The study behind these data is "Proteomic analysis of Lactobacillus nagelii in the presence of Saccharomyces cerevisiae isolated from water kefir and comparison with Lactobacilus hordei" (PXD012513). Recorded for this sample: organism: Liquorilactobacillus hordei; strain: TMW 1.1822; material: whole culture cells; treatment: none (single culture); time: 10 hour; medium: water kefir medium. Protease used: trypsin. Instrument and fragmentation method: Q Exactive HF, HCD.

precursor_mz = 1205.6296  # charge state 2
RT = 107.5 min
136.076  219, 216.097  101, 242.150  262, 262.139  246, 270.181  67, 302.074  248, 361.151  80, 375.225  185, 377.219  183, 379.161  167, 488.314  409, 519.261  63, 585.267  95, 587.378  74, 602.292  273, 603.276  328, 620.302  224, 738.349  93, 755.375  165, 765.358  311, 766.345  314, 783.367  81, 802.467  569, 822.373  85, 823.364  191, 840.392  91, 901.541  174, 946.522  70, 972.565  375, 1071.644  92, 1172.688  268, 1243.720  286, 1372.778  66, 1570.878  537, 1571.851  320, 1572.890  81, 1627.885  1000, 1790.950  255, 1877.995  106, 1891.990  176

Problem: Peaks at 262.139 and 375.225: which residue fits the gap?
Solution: Spacing 113.086 -> leucine or isoleucine (L/I), residue mass 113.084.

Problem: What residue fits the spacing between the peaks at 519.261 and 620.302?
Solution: Peak-to-peak difference 101.041; matches threonine (T), residue mass 101.048.

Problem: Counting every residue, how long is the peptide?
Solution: Peptide length = 23 residues.

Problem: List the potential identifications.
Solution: AGIYNTYGPTEATVAVSQVLIDK
Confidence: 0.99
Other possibilities: none found

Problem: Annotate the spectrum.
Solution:
immonium Y	136.076
int. NT	216.097
b3	242.150
y2	262.139
int. VAV	270.181
int. YNT-H2O	361.151
y3	375.225
int. YNT	379.161
y4	488.314
b5	519.261
y5	587.378
b6-H2O	602.292
b6-NH3	603.276
b6	620.302
a7	755.375
b7-H2O	765.358
b7-NH3	766.345
b7	783.367
y7	802.467
b8-H2O	822.373
b8-NH3	823.364
b8	840.392
y8	901.541
y18++	946.522
y9	972.565
y10	1071.644
y11	1172.688
y12	1243.720
y13	1372.778
y15	1570.878
y16	1627.885
y17	1790.950
y18	1891.990